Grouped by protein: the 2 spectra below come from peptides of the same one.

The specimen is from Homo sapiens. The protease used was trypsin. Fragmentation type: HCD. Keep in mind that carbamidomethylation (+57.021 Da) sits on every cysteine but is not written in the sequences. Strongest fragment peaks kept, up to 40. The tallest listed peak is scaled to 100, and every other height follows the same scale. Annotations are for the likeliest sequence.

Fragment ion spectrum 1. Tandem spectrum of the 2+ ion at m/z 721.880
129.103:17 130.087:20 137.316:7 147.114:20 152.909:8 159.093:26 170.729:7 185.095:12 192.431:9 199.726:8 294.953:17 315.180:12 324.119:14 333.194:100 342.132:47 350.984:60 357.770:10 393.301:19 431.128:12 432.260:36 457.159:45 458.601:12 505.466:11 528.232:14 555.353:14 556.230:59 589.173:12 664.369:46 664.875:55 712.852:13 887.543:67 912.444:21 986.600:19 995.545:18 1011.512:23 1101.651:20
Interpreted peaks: 129.10 y1-H2O, 130.09 y1-NH3, 147.11 y1, 159.09 imm W, 185.10 a2, 324.12 b3-H2O, 333.19 y2, 342.13 b3, 432.26 y3, 457.16 b4, 528.23 a5, 556.23 b5, 664.37 y11 2+, 664.88 y11 2+ iso1, 887.54 y7, 912.44 b8, 986.60 y8, 1011.51 b9, 1101.65 y9
Top candidate: DPEDVKEVVVWK (90%)

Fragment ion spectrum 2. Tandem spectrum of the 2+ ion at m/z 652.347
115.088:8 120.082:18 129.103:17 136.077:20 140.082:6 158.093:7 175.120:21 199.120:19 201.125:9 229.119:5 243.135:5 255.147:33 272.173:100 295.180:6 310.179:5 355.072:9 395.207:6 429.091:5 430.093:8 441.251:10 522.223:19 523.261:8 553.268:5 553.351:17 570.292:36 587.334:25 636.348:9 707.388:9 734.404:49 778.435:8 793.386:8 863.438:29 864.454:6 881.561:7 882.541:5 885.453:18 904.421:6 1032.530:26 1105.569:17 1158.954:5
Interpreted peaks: 120.08 imm F, 158.09 y1-NH3, 175.12 y1, 199.12 b1, 243.14 internal LE, 255.15 y2-NH3, 272.17 y2, 295.18 b2-NH3, 441.25 b3, 553.27 b4-NH3, 570.29 b4, 587.33 y5, 734.40 y6, 885.45 b7, 1032.53 b8, 1105.57 y9
Top candidate: (ac)-RLEEFPAFPR (99%)

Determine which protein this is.
Sorting nexin-15 (SNX15, Q9NRS6).

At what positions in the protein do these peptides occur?
DPEDVKEVVVWK (39-50), RLEEFPAFPR (72-81).

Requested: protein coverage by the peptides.
22 of 342 residues (6%).